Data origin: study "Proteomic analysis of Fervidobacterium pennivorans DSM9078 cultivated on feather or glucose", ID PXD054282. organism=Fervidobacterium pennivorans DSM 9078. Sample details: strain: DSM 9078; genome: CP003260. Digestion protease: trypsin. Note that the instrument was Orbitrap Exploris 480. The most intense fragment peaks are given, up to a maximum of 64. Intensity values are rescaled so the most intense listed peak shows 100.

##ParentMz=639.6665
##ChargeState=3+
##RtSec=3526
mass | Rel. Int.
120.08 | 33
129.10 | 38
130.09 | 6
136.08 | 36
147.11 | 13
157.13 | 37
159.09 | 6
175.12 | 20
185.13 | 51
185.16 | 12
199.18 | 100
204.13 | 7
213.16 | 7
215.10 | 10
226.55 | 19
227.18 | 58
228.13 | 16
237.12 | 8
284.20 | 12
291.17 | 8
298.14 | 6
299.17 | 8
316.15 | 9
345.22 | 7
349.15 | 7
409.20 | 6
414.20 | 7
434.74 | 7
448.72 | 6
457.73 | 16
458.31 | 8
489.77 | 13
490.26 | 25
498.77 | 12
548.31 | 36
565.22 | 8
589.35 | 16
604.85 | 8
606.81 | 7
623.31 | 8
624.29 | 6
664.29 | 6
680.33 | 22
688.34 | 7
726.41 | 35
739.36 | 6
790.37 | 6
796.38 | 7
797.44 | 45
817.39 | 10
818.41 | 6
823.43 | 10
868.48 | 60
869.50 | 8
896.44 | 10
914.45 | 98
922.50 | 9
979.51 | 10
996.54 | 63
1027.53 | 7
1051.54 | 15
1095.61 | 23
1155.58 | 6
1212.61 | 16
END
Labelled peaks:
y1 +K	147.11
y2 +G	204.13
y3 +S	291.17
y7	623.31
y8 +G	680.33
y9 +H	817.39
y9^2	409.20
y10 +P	914.45
y10^2	457.73
y11 +I	1027.53
y13 +GA	1155.58
y14 +G	1212.61
y14^2	606.81
y15^2 +Y	688.34
y17^2 +DT	796.38
b2 +II	227.18
y1-18	129.10
y1-17	130.09
y10-18	896.44
y10-18^2	448.72
a2	199.18
internal-AI-28	157.13
internal-AI	185.13
internal-IV-28	185.16
internal-IV	213.16
internal-VD	215.10
internal-VDT-18	298.14
internal-GGAI	299.17
internal-VDT	316.15
internal-YGGA	349.15
Imm-F	120.08
Imm-Y	136.08
Leading candidate: IIVDTYGGAIPHGGGAFSGK
ID confidence: high
Other possibilities: none
Formula: C87H133N23O26
Intensity explained: 56%
Backbone bonds with an ion: 13 of 19
Protein: S-adenosylmethionine synthase (metK, H9UAG0)
Position in protein: 258-277
Organism: Fervidobacterium pennivorans
Residues the ladder does not order: D4-T5, G8-A9, G14-F17